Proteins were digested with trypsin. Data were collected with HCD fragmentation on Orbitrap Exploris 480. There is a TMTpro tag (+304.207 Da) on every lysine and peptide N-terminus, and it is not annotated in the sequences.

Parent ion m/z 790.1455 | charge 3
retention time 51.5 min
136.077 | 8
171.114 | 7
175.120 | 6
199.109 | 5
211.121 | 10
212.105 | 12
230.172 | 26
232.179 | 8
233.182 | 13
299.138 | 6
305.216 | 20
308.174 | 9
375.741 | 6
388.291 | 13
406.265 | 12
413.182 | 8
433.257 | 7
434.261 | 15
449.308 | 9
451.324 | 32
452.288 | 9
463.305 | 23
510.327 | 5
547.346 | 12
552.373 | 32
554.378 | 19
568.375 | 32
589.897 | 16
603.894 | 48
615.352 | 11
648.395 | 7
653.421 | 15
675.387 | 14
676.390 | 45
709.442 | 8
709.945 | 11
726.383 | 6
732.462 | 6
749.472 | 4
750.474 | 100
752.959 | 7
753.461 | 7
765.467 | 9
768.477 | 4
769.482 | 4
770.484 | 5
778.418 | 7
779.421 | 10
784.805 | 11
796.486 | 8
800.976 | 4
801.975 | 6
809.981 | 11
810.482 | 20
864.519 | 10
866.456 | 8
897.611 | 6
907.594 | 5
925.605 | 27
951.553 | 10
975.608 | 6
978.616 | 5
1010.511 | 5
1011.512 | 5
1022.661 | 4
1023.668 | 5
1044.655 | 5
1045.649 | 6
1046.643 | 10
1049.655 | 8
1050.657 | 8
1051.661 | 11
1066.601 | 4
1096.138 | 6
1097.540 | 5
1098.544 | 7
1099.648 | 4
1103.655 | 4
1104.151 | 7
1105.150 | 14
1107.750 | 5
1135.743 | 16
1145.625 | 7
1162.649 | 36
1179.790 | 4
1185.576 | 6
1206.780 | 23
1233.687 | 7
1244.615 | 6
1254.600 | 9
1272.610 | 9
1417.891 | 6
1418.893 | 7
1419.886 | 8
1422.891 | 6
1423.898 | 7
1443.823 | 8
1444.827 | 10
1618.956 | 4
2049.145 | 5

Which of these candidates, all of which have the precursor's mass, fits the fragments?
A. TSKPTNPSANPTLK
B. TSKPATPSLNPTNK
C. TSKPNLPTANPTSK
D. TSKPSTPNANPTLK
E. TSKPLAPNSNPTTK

Candidate E, TSKPLAPNSNPTTK. The b and y ions that match come to 6 for A, 7 for B, 6 for C, 6 for D and 23 for E.

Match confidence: very high
Labelled peaks: 451.324 y1 | 552.373 y2 | 653.421 y3 | 750.474 y4 | 375.741 y4^2 | 864.519 y5 | 951.553 y6 | 1162.649 y8 | 1233.687 y9 | 1443.823 y11 | 406.265 b1 | 925.605 b3 | 463.305 b3^2 | 1022.661 b4 | 1135.743 b5 | 568.375 b5^2 | 1206.780 b6 | 603.894 b6^2 | 1417.891 b8 | 709.442 b8^2 | 752.959 b9^2 | 1618.956 b10 | 809.981 b10^2 | 732.462 y4-H2O | 1145.625 y8-NH3 | 907.594 b3-H2O | 800.976 b10-H2O^2 | 897.611 a3 | 1107.750 a5 | 171.114 PT-CO internal | 199.109 PT internal | 212.105 PN internal | 299.138 PNS internal | 413.182 PNSN internal | 305.216 intact tag | 709.945 b8^2 13C | 753.461 b9^2 13C | 810.482 b10^2 13C | 1023.668 b4 13C | 1418.893 b8 13C | 1419.886 b8 13C2 | 1444.827 y11 13C